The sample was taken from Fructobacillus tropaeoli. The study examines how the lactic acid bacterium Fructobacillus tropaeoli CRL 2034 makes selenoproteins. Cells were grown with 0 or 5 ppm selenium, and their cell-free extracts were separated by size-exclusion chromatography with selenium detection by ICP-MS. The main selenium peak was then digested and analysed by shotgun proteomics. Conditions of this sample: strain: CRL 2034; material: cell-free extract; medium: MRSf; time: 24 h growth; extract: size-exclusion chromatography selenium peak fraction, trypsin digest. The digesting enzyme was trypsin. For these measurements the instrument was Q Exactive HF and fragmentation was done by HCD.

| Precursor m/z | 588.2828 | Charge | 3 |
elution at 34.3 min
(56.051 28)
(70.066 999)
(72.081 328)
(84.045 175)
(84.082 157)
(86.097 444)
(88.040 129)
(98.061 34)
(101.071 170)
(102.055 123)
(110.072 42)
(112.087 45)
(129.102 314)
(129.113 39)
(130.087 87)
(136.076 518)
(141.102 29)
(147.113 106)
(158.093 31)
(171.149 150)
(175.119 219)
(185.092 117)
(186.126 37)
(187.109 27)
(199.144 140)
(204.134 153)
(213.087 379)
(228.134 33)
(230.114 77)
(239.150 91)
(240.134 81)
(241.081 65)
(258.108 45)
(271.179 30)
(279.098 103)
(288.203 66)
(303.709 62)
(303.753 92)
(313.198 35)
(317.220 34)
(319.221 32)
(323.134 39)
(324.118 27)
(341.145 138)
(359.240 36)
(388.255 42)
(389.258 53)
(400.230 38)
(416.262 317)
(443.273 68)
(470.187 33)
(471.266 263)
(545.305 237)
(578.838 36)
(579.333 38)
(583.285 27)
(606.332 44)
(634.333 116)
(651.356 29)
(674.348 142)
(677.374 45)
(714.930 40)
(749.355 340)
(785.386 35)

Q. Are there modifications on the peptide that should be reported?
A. Negative.

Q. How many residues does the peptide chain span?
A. The peptide has 16 residues.

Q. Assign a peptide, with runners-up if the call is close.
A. RGVSAYDPDQEEGAIR, probability 99%

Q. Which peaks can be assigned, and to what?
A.
70.07  P immonium
72.08  V immonium
84.05  E-H2O immonium
86.10  L/I immonium
88.04  D immonium
101.07  Q immonium
102.06  E immonium
112.09  R-NH3 immonium
129.11  a1
136.08  Y immonium
158.09  y1-NH3
175.12  y1
185.09  int. DP-CO
187.11  int. VS
213.09  int. DP
230.11  int. QE-CO
258.11  int. QE
271.18  y2-NH3
279.10  int. YD
288.20  y2
313.20  b3
341.15  int. PDQ
359.24  y3
400.23  b4
416.26  y4
443.27  a5
470.19  int. PDQE
471.27  b5
545.31  y5
606.33  a6
634.33  b6
674.35  y6
749.36  b7
785.39  y7-NH3

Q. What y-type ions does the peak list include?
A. y1, y2, y3, y4, y5 and y6.

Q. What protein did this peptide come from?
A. RNA methyltransferase (FTRO_0060450, A0A3F3HFX0), residues 188 to 203.